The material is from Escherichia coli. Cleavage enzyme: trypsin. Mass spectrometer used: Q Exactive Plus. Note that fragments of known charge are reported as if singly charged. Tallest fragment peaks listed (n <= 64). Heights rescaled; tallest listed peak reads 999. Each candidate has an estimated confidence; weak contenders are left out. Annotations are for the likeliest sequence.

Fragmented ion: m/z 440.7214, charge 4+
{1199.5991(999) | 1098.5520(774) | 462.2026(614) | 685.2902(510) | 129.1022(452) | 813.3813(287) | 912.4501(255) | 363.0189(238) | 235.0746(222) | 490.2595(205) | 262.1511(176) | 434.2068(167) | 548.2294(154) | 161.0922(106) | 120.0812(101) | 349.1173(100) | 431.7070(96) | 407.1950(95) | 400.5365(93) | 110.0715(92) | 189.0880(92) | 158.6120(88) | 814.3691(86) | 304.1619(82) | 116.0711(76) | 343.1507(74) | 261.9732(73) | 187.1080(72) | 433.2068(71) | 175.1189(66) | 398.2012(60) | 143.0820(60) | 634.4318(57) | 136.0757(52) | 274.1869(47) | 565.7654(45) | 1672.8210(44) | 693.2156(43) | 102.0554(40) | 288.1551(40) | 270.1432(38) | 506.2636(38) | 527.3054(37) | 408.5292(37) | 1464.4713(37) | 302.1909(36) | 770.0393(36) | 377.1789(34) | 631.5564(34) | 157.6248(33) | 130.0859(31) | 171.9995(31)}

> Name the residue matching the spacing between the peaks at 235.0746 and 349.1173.
Spacing 114.0427 -> asparagine (N), residue mass 114.0429.

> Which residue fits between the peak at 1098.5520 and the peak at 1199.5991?
Difference 101.0471, in line with threonine (T) (residue mass 101.0477).

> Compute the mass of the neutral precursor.
1758.856 Da, calculated as (m/z − 1.00728) × 4.

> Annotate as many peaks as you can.
y10+ at 1199.5991 | y9+ at 1098.5520 | b4+ at 462.2026 | y5+ at 685.2902 | y6+ at 813.3813 | y7+ at 912.4501 | b2+ at 235.0746 | a4+ at 434.2068 | y4+ at 548.2294 | internal TS-CO at 161.0922 | b3+ at 349.1173 | y6++ at 407.1950 | y10+++ at 400.5365 | imm(H) at 110.0715 | internal TS at 189.0880 | y2+ at 304.1619 | y5++ at 343.1507 | internal SV at 187.1080 | y3+ at 433.2068 | y1+ at 175.1189 | b4-CH4SO+ at 398.2012 | imm(E) at 102.0554 | internal VTS at 288.1551 | internal VTS-H2O at 270.1432 | y8++ at 506.2636

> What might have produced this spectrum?
M[Oxidation]SNLVTSVVKHDEER [near certain]

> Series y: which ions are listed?
y1, y2, y3, y4, y5, y6, y7, y8, y9 and y10.

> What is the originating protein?
Ribosome-binding factor A (rbfA, P0A7G4), residues 109 to 123.